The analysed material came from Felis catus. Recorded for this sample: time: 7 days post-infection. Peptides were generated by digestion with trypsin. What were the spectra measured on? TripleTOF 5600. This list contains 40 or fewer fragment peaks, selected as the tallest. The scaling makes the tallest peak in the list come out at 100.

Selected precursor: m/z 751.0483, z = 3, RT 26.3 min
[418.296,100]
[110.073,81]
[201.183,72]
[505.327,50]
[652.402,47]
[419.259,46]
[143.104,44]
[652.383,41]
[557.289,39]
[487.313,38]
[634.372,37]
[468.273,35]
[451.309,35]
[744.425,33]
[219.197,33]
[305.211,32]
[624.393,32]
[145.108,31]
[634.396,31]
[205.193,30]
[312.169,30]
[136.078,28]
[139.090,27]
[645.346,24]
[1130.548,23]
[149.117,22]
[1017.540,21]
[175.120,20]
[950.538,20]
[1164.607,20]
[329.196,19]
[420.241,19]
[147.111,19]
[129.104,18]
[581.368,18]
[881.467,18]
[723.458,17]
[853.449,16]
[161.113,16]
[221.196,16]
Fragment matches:
110.073 → imm(H)
468.273 → b1
451.309 → y1
744.425 → b3
305.211 → intact tag
136.078 → imm(Y)
1017.540 → b6
1164.607 → b7
581.368 → b2
853.449 → y5
Matches: {"[iTRAQ8plex]-YIYDSAFHPDTGEK[iTRAQ8plex]": 0.98}
Modified residues: an iTRAQ 8-plex tag on the N-terminus and an iTRAQ 8-plex tag on K14; Molecular formula: C89[13C]14H151N23[15N]2O31; Calculated mass: 2250.1418 Da; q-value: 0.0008; Neutral mass: 2250.123 Da; Order not shown by the fragments: D4-A6, H8-P9, D10-E13